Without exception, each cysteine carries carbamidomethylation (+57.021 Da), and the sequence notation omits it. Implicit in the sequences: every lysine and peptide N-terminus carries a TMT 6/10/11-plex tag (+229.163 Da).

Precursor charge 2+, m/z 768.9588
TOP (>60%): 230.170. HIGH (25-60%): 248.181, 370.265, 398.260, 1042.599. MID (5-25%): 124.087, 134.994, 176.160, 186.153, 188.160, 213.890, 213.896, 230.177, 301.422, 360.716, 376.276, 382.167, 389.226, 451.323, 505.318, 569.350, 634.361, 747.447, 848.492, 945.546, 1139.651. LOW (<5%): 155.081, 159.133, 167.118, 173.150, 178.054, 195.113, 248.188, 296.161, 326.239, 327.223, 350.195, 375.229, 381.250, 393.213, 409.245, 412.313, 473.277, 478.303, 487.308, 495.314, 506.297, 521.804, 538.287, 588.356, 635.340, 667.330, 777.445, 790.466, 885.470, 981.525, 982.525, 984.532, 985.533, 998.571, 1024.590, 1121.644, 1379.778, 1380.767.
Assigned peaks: 376.276 [y1], 505.318 [y2], 634.361 [y3], 747.447 [y4], 848.492 [y5], 945.546 [y6], 473.277 [y6²⁺], 1042.599 [y7], 521.804 [y7²⁺], 1139.651 [y8], 327.223 [b1], 398.260 [b2], 495.314 [b3], 790.466 [b6], 487.308 [y2-H2O], 1024.590 [y7-H2O], 1121.644 [y8-H2O], 370.265 [a2], 167.118 [int(PP-CO)], 195.113 [int(PP)], 296.161 [int(PPT)], 393.213 [int(PPPT)], 409.245 [int(PPTI)], 506.297 [int(PPPTI)], 538.287 [int(PPTIE)], 635.340 [int(PPPTIE)], 667.330 [int(PPTIEE)], 230.170 [tag ion]
Rank 1: PAPPPTIEEK [0.99]
Mods: only the fixed ones
Theoretical neutral mass: 1535.8965 Da
Precursor mass error: +4.3 ppm
Protein's organism: Mus musculus
Precursor neutral mass: 1535.903 Da

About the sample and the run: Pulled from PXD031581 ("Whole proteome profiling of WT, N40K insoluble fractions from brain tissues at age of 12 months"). The sample was obtained from Mus musculus. Conditions of this sample: run type: fraction series; material: hippocampus; time: 12 months of age; extract: RIPA-insoluble fraction (8 M urea, 2% SDS); tmt mix: wild type and N40K transgenic; fraction: 36. Digestion protease: trypsin. Which instrument and fragmentation? Q Exactive HF and HCD.